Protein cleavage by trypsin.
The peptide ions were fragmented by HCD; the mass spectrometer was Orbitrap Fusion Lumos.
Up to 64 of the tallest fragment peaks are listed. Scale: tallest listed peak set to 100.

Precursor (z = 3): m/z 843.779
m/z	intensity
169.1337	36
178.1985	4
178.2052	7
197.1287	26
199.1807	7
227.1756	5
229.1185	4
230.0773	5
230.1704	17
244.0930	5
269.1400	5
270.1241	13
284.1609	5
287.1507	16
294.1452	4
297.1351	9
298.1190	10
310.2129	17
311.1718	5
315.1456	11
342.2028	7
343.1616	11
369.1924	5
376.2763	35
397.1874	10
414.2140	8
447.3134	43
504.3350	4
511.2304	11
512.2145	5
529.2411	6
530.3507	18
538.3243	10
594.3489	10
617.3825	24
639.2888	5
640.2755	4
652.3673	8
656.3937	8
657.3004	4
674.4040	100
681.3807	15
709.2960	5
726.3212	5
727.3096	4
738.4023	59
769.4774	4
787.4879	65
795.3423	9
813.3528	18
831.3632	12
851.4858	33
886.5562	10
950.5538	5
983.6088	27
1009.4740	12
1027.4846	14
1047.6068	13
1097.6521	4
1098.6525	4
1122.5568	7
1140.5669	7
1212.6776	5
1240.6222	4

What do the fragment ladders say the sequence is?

Precursor: m/z 843.779; charge: 3+; neutral mass: 2528.315 Da.

Start at 19.018 (water plus a proton) and follow the y series from the C-terminus:
y1 376.2763: +357.2585 = K(+229.16)
y2 447.3134: +71.0371 = A
y3 594.3489: +147.0355 = M(+15.99)
y4 681.3807: +87.0318 = S
y5 738.4023: +57.0216 = G
y6 851.4858: +113.0835 = L/I
y7 950.5538: +99.0680 = V
y8 1047.6068: +97.0530 = P
Beyond the last y ion, up to the whole peptide (MH+): 1481.72 = a stretch that the mass alone does not identify

With a proton (1.007) as the starting point, the b ladder from the N-terminus reads:
b2 315.1456: +314.1383 = a mass that would fit Q + W
b3 414.2140: +99.0684 = V
b4 529.2411: +115.0271 = D
b5 657.3004: +128.0593 = Q
b7 831.3632: +174.0628 = a gap consistent with S + S
b9 1027.4846: +196.1214 = a mass that would fit P + V
b10 1140.5669: +113.0823 = L/I

From b 1140.5669, y 1047.6068 and the neutral mass: 342.16 = a stretch that the mass alone does not identify

That gives [gap 314.1383]VDQ[gap 174.0628][gap 196.1214]L[gap 342.16]PVLGSM[Oxidation]AK[TMT6plex]; these steps do not settle the rest. L stands for leucine or isoleucine, which have the same mass.

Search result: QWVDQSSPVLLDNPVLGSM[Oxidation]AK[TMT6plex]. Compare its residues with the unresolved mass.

- QW: calculated 314.138, observed 314.1383
- SS: calculated 174.064, observed 174.0628
- PV: calculated 196.121, observed 196.1214
- LDN: calculated 342.154, observed 342.16
The whole peptide comes to 2528.315 Da, against 2528.315 measured.

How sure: 0.99
Identified fragments: 376.28: y1 +K[TMT6plex]; 447.31: y2 +A; 594.35: y3 +M[Oxidation]; 681.38: y4 +S; 738.40: y5 +G; 851.49: y6 +L; 950.55: y7 +V; 1047.61: y8 +P; 315.15: b2 +QW; 414.21: b3 +V; 529.24: b4 +D; 657.30: b5 +Q; 831.36: b7 +SS; 1027.48: b9 +PV; 1140.57: b10 +L; 530.35: y3-64; 617.38: y4-64; 674.40: y5-64; 787.49: y6-64; 886.56: y7-64; 983.61: y8-64; 1097.65: y9-64; 1212.68: y10-64; 297.14: b2-18; 298.12: b2-17; 397.19: b3-17; 511.23: b4-18; 512.21: b4-17; 639.29: b5-18; 640.28: b5-17; 726.32: b6-18; 727.31: b6-17; 813.35: b7-18; 1009.47: b9-18; 1122.56: b10-18; 287.15: a2; 169.13: int PV-28; 197.13: int PV; 199.18: int LL-28; 227.18: int LL; 229.12: int LD; 230.08: int DN; 244.09: int DQ; 284.16: int SPV; 310.21: int PVL; 311.17: int NPV; 342.20: int LLD; 343.16: int VDQ; 538.32: int PVLLD; 652.37: int PVLLDN; 230.17: intact tag; 1098.65: y9-64 M+1